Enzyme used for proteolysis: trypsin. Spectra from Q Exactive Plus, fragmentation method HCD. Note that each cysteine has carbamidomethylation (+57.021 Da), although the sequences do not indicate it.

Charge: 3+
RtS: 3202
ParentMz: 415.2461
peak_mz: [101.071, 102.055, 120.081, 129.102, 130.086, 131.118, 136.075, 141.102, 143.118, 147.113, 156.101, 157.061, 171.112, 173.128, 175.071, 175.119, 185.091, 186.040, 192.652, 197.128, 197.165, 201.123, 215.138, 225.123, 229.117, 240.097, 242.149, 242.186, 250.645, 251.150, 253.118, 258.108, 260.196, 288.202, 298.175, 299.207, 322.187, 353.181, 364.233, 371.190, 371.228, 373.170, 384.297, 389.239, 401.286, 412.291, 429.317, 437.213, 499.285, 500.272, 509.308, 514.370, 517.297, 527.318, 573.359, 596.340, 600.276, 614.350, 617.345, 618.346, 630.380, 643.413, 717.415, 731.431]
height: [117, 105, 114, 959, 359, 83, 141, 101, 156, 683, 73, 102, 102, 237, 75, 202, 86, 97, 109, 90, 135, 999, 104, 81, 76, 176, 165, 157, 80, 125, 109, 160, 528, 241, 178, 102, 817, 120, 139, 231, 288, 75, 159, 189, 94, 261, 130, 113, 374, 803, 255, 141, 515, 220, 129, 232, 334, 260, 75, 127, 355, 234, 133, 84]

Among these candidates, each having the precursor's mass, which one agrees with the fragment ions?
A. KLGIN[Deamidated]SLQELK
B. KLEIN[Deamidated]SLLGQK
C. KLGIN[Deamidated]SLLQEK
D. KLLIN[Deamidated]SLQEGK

Option: A; peptide: KLGIN[Deamidated]SLQELK. Ion types: b and y; matched: 11 for A, 3 for B, 9 for C and 2 for D.

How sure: near certain, 99%
Peak annotations:
* 101.071 = Q immonium
* 102.055 = E immonium
* 129.102 = y1-H2O
* 130.086 = y1-NH3
* 141.102 = b3-H2O^2+
* 143.118 = internal LG-CO
* 147.113 = y1
* 171.112 = internal LG
* 173.128 = internal SL-CO
* 201.123 = internal SL
* 229.117 = internal IN[Deamidated]
* 240.097 = internal QE-H2O
* 242.149 = internal LQ
* 242.186 = b2
* 258.108 = internal QE
* 260.196 = y2
* 299.207 = b3
* 353.181 = internal LQE-H2O
* 371.190 = internal LQE
* 371.228 = y3-H2O
* 373.170 = internal GIN[Deamidated]S
* 384.297 = a4
* 389.239 = y3
* 412.291 = b4
* 499.285 = y4-H2O
* 500.272 = y4-NH3
* 509.308 = b5-H2O
* 517.297 = y4
* 527.318 = b5
* 596.340 = b6-H2O
* 614.350 = b6
* 630.380 = y5
* 717.415 = y6